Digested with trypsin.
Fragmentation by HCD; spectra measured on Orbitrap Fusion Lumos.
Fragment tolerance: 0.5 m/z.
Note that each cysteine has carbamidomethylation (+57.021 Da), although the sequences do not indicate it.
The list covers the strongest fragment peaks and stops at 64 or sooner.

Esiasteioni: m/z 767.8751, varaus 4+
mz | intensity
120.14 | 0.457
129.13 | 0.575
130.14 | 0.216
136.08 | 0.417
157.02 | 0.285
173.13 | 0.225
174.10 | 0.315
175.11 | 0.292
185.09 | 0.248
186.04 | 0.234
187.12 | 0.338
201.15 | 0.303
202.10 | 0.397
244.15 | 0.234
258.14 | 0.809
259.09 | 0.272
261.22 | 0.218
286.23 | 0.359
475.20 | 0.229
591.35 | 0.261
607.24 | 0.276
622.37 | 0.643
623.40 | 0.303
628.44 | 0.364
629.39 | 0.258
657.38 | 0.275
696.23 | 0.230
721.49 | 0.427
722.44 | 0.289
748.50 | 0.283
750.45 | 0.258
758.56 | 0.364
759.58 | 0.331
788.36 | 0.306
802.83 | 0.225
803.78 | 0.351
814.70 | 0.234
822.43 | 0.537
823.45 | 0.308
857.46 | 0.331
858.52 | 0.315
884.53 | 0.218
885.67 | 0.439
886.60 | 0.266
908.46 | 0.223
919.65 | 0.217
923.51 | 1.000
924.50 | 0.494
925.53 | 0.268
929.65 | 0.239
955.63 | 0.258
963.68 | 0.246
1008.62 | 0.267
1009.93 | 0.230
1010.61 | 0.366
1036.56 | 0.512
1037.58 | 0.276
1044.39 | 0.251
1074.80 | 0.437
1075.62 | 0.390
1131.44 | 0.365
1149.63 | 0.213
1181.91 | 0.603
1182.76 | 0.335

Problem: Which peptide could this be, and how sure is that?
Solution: NSDGSFVTIEGGKGDPDKDLLTTVFENGR, probability 99%

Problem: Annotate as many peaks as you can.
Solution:
imm(F): 120.14
a2: 174.10
y1: 175.11
b2-NH3: 185.09
b2: 202.10
y4: 475.20
y5: 622.37
y5 isotope: 623.40
y6: 721.49
y22+++: 788.36
y14++: 802.83
y7: 822.43
y7 isotope: 823.45
y8: 923.51
y8 isotope: 924.50
y19++: 1009.93
y9: 1036.56
y9 isotope: 1037.58
y20++: 1074.80
y21++: 1131.44
y10: 1149.63
y22++: 1181.91